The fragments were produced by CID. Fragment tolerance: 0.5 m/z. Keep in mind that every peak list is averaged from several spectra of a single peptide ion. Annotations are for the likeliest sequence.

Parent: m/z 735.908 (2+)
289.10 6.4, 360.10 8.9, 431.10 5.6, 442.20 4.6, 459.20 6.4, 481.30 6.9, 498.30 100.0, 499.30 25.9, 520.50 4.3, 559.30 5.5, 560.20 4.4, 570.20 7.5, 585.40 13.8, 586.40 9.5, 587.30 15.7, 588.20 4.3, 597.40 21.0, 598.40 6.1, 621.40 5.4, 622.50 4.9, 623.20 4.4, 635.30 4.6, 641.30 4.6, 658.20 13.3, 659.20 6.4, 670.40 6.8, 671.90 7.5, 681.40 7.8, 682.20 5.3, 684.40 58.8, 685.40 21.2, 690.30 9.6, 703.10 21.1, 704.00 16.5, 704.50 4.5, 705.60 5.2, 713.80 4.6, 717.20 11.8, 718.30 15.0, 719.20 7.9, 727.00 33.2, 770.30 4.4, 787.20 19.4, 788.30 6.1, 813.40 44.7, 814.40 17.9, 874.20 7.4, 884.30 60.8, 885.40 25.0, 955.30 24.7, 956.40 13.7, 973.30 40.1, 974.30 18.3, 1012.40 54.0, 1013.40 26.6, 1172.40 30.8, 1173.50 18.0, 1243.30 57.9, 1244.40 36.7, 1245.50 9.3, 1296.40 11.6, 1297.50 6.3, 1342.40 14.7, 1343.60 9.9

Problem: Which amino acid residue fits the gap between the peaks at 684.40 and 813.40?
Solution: Measured gap 129.00 versus residue mass 129.04: a match to glutamate (E).

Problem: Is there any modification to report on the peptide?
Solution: Yes, the peptide is modified: carbamidomethylation on C4.

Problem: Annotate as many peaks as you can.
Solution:
498.30  y4
597.40  y5 +V
684.40  y6 +S
813.40  y7 +E
884.30  y8 +A
1012.40  y10 +GA
1172.40  y11 +C[Carbamidomethyl]
1243.30  y12 +A
1342.40  y13 +V
671.90  y13++
459.20  b4
587.30  b6 +GA
658.20  b7 +A
787.20  b8 +E
874.20  b9 +S
973.30  b10 +V
1296.40  b13 +PLI
442.20  b4-NH3
570.20  b6-NH3
641.30  b7-NH3
770.30  b8-NH3
431.10  a4
559.30  a6
955.30  y9 or b10-H2O
727.00  precursor-H2O++
499.30  y4 M+1
588.20  b6 M+1
598.40  y5 M+1
659.20  b7 M+1
685.40  y6 M+1
788.30  b8 M+1
814.40  y7 M+1
885.40  y8 M+1
974.30  b10 M+1
1013.40  y10 M+1
1173.50  y11 M+1
1244.40  y12 M+1
1297.50  b13 M+1
1343.60  y13 M+1

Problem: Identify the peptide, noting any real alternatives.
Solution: {"KVAC[Carbamidomethyl]GAAESVPLIR": "high, 99%"}

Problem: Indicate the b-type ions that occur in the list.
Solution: b4, b6, b7, b8, b9, b10 and b13.

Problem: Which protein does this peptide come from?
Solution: 23S rRNA (guanosine-2'-O-)-methyltransferase RlmB (rlmB, P63177), residues 140 to 153.

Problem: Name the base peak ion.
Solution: m/z 498.30 is assigned as y4, that is, the last 4 residues (PLIR), charge 1+.